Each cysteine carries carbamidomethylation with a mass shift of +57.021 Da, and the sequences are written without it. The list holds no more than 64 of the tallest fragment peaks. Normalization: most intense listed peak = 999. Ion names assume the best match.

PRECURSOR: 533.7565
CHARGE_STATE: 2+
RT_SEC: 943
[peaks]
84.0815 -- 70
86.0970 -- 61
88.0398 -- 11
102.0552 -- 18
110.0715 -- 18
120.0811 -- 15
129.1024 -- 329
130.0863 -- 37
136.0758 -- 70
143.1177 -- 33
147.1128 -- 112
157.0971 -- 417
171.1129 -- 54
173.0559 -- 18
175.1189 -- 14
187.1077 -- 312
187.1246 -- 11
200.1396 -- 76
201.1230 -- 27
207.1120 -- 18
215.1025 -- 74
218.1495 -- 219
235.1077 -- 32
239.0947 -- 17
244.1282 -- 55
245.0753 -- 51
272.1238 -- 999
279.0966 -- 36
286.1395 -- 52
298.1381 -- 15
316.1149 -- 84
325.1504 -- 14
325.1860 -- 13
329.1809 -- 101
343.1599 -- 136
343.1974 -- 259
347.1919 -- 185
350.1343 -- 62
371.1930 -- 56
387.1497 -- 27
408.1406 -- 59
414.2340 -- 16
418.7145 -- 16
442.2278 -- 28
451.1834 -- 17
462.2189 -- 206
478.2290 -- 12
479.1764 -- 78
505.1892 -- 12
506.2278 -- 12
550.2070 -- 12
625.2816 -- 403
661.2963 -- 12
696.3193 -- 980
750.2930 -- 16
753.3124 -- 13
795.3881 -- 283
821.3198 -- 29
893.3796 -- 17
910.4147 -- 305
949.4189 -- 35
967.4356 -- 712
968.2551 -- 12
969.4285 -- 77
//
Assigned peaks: y1 147.1128, y2 218.1495, y3 347.1919, y4 462.2189, y5 625.2816, y6 696.3193, y7 795.3881, y8 910.4147, y9 967.4356, b2 157.0971, b3 272.1238, b4 371.1930, b5 442.2278, y1-NH3 130.0863, y2-H2O 200.1396, y2-NH3 201.1230, y3-H2O 329.1809, y8-NH3 893.3796, y9-H2O 949.4189, a2 129.1024, a3 244.1282, a4 343.1974, a5 414.2340, internal VA-CO 143.1177, internal VA 171.1129, internal GD 173.0559, internal DV-CO 187.1077, internal AY-CO 207.1120, internal DV 215.1025, internal AY 235.1077, internal DE 245.0753, internal YD 279.0966, internal DVA 286.1395, internal DEA 316.1149, internal GDVA 343.1599, internal AYD 350.1343, internal YDE 408.1406, internal AYDE 479.1764, imm. K-NH3 84.0815, imm. D 88.0398, imm. E 102.0552, imm. Y 136.0758
Match: VGDVAYDEAK
Assignment confidence: 99%
Modified residues: none | Share of listed intensity explained: 94% | Source protein: C-1-tetrahydrofolate synthase, cytoplasmic (MTHFD1, P11586) | Location: 253-262 | Species: Homo sapiens | Neutral mass: 1065.498 Da | Residues the ladder does not order: none

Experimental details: The sample originates from Homo sapiens. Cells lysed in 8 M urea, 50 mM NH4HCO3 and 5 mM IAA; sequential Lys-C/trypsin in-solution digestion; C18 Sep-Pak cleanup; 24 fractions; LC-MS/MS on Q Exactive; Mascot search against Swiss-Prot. Sample conditions: run type: fraction series; strain: Hep3B; material: cells; health: hepatocellular carcinoma; method: Q Exactive, data-dependent LC-MS/MS; fraction: fraction 13. The spectra were recorded with HCD fragmentation.